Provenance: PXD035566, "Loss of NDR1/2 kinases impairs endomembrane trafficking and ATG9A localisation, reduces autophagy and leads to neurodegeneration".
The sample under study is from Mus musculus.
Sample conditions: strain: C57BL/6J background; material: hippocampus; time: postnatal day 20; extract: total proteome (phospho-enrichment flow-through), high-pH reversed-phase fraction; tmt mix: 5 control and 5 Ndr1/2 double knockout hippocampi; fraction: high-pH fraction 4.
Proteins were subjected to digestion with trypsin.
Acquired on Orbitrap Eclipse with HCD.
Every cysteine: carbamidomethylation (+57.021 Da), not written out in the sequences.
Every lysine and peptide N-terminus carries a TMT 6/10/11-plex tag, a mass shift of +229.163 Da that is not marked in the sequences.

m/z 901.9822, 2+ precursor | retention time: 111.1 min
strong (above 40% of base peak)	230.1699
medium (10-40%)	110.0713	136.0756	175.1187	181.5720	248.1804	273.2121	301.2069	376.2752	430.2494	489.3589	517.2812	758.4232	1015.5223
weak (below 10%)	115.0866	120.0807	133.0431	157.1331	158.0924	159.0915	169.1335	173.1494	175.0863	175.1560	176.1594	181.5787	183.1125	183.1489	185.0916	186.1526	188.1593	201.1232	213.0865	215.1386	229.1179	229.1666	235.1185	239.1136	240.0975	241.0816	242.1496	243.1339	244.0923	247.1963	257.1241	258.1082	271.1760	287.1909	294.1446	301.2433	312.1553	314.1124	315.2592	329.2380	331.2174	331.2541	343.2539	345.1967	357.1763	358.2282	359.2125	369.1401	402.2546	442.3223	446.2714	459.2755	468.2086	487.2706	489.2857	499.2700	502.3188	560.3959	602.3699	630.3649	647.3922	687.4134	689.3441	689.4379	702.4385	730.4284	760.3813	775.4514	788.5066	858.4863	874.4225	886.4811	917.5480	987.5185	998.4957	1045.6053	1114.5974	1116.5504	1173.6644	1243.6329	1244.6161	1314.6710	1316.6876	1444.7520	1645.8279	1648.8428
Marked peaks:
ion	m/z
y_1-NH3	158.0924
W immonium	159.0915
y_1	175.1187
cleaved tag	230.1699
y_2-NH3	271.1760
a_1	331.2174
b_1	359.2125
y_4	446.2714
a_2	459.2755
b_2	487.2706
y_6	687.4134
b_3	689.3441
b_4	760.3813
b_5	874.4225
b_7	1116.5504
b_8	1244.6161
y_11	1316.6876
Match: EQW(ox)ANLEQLSAIR
Probability correct: 40%
Neutral mass: 1801.950 Da